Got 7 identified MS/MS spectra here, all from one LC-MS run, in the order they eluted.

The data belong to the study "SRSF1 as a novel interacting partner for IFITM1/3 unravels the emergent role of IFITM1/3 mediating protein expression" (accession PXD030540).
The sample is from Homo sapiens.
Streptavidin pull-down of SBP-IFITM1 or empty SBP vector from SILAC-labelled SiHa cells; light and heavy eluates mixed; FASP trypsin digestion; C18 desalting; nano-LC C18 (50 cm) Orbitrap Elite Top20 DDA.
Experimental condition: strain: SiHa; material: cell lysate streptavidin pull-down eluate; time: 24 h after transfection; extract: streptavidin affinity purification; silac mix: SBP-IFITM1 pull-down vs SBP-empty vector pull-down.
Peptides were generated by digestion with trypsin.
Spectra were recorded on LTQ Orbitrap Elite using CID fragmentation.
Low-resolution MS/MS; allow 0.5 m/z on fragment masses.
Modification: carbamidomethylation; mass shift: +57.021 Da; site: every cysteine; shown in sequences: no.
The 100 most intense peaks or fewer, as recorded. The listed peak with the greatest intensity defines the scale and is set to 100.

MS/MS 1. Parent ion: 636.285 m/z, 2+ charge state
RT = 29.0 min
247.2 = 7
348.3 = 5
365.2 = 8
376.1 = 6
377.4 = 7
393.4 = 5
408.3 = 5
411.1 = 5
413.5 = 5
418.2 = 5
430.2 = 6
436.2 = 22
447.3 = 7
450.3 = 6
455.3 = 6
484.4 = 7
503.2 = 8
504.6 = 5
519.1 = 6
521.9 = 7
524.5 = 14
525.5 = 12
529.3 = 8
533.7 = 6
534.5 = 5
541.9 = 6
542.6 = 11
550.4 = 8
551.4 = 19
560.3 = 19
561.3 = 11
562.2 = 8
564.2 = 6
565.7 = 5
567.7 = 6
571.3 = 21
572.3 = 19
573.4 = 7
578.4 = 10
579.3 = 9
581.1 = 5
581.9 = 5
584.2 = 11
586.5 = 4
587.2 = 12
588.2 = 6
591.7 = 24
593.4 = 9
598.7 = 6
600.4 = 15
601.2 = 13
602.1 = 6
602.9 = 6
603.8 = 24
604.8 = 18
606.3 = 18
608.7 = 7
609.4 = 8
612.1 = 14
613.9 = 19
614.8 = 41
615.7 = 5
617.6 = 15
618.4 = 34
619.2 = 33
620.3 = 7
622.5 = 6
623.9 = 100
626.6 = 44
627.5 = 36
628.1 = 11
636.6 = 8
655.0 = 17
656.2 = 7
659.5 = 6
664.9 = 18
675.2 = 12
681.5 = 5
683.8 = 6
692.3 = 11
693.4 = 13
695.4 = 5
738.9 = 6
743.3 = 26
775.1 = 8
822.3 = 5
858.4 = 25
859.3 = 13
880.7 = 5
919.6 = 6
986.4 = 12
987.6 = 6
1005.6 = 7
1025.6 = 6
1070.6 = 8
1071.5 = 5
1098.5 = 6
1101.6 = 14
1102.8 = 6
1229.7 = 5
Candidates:
1. VADQDGDSMATR(+6) (confidence 0.90)
Fragment ions: 484.4 = y4; 529.3 = b5; 551.4 = y10++; 571.3 = y5; 628.1 = parent-NH3++; 743.3 = y7; 858.4 = y8; 859.3 = y8 13C; 986.4 = y9; 987.6 = y9 13C; 1101.6 = y10; 1102.8 = y10 13C

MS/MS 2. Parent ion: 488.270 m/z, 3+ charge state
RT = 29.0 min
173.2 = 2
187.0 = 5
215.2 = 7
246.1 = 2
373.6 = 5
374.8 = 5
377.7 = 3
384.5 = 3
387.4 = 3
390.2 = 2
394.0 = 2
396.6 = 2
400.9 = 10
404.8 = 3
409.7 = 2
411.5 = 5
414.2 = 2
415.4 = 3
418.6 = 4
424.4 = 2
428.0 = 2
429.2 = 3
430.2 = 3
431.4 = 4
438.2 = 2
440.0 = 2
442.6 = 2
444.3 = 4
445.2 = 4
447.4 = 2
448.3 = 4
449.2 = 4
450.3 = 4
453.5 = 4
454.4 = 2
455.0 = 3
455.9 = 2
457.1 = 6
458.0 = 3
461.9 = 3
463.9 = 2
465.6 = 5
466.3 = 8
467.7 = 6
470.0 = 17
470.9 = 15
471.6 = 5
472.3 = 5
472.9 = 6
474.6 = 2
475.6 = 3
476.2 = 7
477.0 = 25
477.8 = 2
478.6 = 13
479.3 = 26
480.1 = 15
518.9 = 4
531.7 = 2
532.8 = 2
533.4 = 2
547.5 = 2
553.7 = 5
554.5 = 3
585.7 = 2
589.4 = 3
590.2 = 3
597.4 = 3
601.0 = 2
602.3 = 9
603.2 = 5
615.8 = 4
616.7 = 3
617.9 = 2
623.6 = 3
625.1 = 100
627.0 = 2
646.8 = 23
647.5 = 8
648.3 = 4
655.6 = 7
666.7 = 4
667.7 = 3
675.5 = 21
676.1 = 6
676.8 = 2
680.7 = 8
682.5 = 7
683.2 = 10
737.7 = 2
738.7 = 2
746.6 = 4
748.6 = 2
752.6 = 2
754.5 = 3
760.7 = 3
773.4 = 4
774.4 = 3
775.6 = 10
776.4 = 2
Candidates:
1. ITAAQHSVTGSAVSK(+6) (confidence 0.90)
Fragment ions: 215.2 = b2; 479.3 = y5-H2O; 625.1 = y13++; 646.8 = b14-H2O++; 675.5 = y14++; 754.5 = y8

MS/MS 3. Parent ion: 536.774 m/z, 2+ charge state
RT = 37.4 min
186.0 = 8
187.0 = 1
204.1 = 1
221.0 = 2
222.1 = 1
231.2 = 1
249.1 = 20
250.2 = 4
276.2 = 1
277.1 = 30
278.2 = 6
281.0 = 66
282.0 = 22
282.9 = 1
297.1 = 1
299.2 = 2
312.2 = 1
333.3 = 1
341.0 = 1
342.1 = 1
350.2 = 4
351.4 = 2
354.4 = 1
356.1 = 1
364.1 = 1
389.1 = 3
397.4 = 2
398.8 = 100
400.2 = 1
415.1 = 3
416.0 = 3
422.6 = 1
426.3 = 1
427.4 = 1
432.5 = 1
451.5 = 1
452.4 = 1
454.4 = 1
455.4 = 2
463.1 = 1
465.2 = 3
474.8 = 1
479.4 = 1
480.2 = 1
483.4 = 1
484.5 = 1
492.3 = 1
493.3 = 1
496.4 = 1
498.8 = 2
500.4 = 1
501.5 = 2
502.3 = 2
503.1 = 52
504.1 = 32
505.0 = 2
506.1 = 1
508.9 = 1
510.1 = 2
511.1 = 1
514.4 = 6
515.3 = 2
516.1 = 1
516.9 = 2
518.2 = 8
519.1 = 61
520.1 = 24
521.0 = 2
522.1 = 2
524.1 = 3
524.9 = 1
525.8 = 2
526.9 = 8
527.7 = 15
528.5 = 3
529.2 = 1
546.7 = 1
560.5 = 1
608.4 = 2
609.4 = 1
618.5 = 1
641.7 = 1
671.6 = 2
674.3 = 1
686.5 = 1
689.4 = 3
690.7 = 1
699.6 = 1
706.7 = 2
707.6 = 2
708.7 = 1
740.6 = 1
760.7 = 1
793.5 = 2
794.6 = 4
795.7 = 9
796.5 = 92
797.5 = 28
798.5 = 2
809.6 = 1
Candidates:
1. FEPYANPTK(+6) (confidence 0.90)
Fragment ions: 249.1 = a2; 277.1 = b2; 350.2 = y6++; 398.8 = y7++; 465.2 = y4; 518.2 = y5-H2O; 519.1 = b4-H2O; 520.1 = b4-H2O 13C; 527.7 = parent-H2O++; 796.5 = y7; 797.5 = y7 13C

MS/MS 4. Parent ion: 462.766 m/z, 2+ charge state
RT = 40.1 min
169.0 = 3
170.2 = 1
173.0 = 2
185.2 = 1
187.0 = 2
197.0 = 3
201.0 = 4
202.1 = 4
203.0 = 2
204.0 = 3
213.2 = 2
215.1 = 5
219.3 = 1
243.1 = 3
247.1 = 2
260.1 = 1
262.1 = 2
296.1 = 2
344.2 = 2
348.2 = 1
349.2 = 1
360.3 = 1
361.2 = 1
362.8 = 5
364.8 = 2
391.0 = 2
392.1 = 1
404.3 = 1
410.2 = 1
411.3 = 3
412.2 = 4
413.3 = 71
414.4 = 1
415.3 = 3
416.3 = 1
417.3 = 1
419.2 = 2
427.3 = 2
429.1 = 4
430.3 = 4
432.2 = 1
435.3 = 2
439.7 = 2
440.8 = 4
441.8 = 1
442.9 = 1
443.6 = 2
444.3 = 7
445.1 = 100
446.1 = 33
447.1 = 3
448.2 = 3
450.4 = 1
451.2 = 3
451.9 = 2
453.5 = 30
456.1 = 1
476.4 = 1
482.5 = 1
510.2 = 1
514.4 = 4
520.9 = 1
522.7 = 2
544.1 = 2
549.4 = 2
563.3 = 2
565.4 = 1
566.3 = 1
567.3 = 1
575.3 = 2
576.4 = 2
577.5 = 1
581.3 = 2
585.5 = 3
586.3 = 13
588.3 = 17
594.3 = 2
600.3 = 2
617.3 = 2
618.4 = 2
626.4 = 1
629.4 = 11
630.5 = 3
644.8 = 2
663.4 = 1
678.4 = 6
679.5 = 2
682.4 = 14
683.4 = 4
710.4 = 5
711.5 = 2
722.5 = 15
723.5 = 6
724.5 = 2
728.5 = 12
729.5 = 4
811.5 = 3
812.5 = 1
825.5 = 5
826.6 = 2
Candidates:
1. VPVDVAYR(+6) (confidence 0.99)
Fragment ions: 197.0 = b2; 344.2 = y2; 411.3 = b4; 413.3 = y7++; 415.3 = y3; 416.3 = y3 13C; 453.5 = parent-H2O++; 514.4 = y4; 629.4 = y5; 630.5 = y5 13C; 710.4 = y6-H2O; 711.5 = y6-H2O 13C; 728.5 = y6; 729.5 = y6 13C; 825.5 = y7; 826.6 = y7 13C

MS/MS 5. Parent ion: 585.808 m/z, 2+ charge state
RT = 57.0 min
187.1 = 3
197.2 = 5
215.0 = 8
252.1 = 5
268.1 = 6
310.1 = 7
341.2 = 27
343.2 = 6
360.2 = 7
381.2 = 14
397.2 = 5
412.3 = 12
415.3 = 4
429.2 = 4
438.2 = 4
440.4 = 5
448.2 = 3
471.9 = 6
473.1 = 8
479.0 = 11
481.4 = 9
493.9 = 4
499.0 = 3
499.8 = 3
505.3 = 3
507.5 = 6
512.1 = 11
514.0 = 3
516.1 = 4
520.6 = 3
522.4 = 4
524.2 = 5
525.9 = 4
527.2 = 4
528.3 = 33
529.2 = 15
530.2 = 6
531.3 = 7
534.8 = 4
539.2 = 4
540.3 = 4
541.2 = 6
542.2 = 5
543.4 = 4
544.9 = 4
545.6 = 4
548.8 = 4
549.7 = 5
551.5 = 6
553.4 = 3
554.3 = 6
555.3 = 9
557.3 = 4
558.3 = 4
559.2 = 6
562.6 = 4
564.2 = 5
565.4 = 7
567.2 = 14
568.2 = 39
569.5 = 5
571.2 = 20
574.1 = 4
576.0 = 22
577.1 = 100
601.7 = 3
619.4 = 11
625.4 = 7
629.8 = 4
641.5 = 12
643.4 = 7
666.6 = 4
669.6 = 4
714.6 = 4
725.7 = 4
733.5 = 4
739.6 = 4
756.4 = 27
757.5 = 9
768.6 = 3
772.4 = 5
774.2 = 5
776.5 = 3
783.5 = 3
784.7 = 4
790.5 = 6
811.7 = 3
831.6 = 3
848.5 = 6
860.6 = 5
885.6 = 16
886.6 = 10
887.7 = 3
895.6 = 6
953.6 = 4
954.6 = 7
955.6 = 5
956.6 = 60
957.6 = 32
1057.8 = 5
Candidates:
1. LTAEDLFEAR(+6) (confidence 0.99)
Fragment ions: 197.2 = b2-H2O; 215.0 = b2; 268.1 = b3-H2O; 381.2 = y3; 397.2 = b4-H2O; 415.3 = b4; 479.0 = y8++; 512.1 = b5-H2O; 528.3 = y4; 529.2 = y4 13C; 577.1 = parent-H2O++; 625.4 = b6-H2O; 641.5 = y5; 643.4 = b6; 756.4 = y6; 757.5 = y6 13C; 772.4 = b7-H2O; 790.5 = b7; 885.6 = y7; 886.6 = y7 13C; 956.6 = y8; 957.6 = y8 13C

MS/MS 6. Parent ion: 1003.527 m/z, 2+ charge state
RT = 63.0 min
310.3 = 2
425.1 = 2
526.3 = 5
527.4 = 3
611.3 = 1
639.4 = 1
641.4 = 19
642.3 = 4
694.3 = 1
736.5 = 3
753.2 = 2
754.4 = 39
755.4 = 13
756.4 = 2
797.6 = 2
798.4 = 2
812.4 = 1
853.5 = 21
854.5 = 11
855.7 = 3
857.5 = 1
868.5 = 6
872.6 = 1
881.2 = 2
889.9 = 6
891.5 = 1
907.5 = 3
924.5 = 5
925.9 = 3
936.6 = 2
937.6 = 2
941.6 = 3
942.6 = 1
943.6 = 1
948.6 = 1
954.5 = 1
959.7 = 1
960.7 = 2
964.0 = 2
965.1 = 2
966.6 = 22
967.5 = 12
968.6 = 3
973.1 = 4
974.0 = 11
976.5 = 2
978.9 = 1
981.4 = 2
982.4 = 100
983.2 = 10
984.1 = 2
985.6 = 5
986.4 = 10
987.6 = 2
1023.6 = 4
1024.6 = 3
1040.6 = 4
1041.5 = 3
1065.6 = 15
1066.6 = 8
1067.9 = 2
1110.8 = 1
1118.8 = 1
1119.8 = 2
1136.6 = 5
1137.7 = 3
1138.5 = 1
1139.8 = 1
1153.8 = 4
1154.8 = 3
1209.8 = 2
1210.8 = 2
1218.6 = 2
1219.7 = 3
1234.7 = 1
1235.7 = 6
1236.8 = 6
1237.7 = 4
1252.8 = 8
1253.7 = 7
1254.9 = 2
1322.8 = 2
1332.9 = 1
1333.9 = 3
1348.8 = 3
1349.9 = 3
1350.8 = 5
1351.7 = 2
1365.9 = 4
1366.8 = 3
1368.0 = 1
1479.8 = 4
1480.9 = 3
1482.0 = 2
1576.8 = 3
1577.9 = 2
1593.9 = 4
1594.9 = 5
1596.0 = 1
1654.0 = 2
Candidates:
1. IDALNENK(carb)VLVLDTDYK (confidence 0.90)
Fragment ions: 310.3 = y2; 526.3 = y4; 641.4 = y5; 642.3 = y5 13C; 736.5 = y6-H2O; 754.4 = y6; 755.4 = y6 13C; 797.6 = y13++; 853.5 = y7; 854.5 = y7 13C; 924.5 = b8-NH3; 941.6 = b8; 942.6 = b8 13C; 966.6 = y8; 967.5 = y8 13C; 1023.6 = b9-NH3; 1024.6 = b9-NH3 13C; 1040.6 = b9; 1041.5 = b9 13C; 1065.6 = y9; 1066.6 = y9 13C; 1136.6 = b10-NH3; 1137.7 = b10-NH3 13C; 1153.8 = b10; 1154.8 = b10 13C; 1219.7 = y10-NH3; 1235.7 = b11-NH3; 1252.8 = b11; 1253.7 = b11 13C; 1348.8 = b12-NH3; 1350.8 = y11; 1351.7 = y11 13C; 1365.9 = b12; 1366.8 = b12 13C; 1479.8 = y12; 1576.8 = y13-NH3; 1577.9 = y13-NH3 13C; 1593.9 = y13; 1594.9 = y13 13C

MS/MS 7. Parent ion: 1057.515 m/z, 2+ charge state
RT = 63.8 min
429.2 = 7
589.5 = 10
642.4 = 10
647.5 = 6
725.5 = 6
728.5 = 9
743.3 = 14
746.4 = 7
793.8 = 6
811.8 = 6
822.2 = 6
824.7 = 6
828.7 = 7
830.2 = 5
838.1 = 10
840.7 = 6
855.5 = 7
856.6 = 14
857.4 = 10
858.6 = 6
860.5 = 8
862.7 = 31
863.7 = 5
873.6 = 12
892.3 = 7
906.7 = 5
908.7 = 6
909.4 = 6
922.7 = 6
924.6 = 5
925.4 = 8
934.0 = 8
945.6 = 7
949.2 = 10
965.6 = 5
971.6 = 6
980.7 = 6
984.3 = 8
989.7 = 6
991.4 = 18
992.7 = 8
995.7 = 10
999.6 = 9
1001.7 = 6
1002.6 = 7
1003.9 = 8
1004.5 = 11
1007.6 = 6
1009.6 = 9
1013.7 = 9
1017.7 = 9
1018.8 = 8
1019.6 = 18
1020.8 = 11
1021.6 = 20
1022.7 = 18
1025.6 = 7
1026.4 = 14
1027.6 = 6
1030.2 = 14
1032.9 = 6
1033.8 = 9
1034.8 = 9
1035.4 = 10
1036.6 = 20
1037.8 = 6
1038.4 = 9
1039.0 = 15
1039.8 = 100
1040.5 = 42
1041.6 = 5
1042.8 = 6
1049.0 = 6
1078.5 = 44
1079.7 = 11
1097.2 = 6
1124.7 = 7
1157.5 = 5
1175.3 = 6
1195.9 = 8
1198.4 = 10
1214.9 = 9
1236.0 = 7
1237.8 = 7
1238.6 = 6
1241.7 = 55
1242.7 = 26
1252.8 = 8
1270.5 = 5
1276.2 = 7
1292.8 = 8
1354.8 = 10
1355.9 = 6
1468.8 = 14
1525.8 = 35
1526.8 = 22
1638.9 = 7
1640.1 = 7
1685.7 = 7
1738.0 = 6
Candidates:
1. TFQVLGNLYSEGDCTYLK(+6) (confidence 0.99)
Fragment ions: 429.2 = y3; 589.5 = b5; 743.3 = b7-NH3; 855.5 = b8-H2O; 856.6 = b8-NH3; 862.7 = y7; 863.7 = y7 13C; 873.6 = b8; 991.4 = y8; 1019.6 = b9-NH3; 1020.8 = b9-NH3 13C; 1036.6 = b9; 1037.8 = b9 13C; 1078.5 = y9; 1079.7 = y9 13C; 1241.7 = y10; 1242.7 = y10 13C; 1252.8 = b11; 1292.8 = b12-NH3; 1354.8 = y11; 1355.9 = y11 13C; 1468.8 = y12; 1525.8 = y13; 1526.8 = y13 13C; 1638.9 = y14; 1640.1 = y14 13C; 1685.7 = b15; 1738.0 = y15